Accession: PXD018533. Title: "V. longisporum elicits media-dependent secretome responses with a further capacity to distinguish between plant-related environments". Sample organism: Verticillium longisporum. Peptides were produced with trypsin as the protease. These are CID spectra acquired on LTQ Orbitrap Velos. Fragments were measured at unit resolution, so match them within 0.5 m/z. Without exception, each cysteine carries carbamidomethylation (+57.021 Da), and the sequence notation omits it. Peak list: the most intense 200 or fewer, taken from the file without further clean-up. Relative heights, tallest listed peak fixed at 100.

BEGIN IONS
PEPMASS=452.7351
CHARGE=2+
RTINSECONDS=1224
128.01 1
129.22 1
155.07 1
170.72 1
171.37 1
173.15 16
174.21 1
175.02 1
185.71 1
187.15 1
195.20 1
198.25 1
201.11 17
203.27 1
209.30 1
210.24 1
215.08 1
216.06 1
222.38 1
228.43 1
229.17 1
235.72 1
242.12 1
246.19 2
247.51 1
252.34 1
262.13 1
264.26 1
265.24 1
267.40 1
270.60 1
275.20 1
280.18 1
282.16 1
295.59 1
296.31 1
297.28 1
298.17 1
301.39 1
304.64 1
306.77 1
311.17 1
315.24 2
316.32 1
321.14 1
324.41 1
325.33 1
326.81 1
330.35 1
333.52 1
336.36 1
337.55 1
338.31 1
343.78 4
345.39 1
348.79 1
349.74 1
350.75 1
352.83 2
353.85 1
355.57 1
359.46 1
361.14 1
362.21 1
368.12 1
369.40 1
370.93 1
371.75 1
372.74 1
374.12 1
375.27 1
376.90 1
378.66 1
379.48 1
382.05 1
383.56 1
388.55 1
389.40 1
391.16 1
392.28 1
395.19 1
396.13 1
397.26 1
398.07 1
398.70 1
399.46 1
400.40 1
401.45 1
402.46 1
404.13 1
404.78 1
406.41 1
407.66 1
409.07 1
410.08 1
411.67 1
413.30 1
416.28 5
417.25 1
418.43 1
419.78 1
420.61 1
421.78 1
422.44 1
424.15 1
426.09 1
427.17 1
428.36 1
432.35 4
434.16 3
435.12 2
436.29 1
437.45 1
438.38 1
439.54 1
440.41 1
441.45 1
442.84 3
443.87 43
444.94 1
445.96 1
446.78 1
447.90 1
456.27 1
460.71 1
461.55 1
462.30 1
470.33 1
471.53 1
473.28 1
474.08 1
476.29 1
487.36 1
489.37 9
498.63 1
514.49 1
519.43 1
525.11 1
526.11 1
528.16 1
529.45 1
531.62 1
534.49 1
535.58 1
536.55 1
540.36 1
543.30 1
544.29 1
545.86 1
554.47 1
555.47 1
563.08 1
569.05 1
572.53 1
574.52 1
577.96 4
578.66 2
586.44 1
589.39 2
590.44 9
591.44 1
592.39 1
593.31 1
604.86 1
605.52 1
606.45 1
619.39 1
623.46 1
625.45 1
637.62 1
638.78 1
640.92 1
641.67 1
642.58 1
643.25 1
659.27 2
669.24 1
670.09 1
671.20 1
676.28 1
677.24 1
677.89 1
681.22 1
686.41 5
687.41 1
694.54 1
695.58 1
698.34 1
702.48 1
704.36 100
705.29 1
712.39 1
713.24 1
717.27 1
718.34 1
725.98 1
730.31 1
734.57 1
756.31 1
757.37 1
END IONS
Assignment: TVNTGWAR
How sure: 99%
Competing matches: none in contention
Mods: none
Calculated monoisotopic mass: 903.4563 Da
Explained intensity: 76%
Backbone bonds with an ion: 5 of 7
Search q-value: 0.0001
Measured neutral mass: 903.456 Da
Fragment matches: [(173.15, "a2"), (201.11, "b2"), (246.19, "y2"), (315.24, "b3"), (343.78, "y6-H2O 2+"), (352.83, "y6 2+"), (416.28, "b4"), (417.25, "b4 M+1"), (432.35, "y3"), (443.87, "precursor-H2O 2+"), (489.37, "y4"), (590.44, "y5"), (591.44, "y5 M+1"), (686.41, "y6-H2O"), (687.41, "y6-H2O M+1"), (704.36, "y6"), (705.29, "y6 M+1")]